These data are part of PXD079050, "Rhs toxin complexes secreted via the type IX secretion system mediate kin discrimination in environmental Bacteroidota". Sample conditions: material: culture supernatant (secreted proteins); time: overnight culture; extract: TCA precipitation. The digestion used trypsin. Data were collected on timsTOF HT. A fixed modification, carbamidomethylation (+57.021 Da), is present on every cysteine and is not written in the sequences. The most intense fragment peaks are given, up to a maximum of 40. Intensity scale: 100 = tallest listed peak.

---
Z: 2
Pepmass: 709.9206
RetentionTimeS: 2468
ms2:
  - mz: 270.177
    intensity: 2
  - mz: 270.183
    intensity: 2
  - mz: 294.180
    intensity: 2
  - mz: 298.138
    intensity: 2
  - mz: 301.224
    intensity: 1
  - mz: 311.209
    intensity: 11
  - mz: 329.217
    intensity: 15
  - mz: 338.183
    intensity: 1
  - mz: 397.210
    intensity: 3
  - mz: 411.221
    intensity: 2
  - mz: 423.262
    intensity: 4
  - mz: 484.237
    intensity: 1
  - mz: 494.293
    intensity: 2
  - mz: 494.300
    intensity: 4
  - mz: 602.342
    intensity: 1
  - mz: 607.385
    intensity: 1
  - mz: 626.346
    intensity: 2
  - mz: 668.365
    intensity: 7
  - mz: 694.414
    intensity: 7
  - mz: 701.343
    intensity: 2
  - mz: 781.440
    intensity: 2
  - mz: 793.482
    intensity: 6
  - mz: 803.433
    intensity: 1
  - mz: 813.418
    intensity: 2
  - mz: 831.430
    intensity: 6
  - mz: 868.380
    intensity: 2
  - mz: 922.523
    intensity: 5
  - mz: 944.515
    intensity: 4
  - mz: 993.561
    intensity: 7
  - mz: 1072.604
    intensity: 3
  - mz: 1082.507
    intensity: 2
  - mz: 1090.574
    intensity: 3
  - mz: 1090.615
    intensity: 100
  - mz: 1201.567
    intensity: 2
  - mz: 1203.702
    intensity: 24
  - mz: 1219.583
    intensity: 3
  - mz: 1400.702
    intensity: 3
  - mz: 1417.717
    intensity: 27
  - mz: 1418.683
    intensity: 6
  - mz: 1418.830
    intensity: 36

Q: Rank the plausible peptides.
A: SKLPAEVSLAYLK, very high

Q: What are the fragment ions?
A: y10+ (1090.62), prec+ (1418.83), y11+ (1203.70), b3+ (329.22), b3-H2O+ (311.21), y9+ (993.56), y6+ (694.41), y7+ (793.48), y8+ (922.52), y4+ (494.30), y3+ (423.26), int PAEV (397.21), y10-H2O+ (1072.60), b6+ (626.35), int PAE (298.14), int LPAE (411.22), a3+ (301.22), int PAEVS (484.24), y11++ (602.34), y5+ (607.39)

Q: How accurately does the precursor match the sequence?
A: The calculated value is m/z 709.9163, and the resulting error is +6.0 ppm.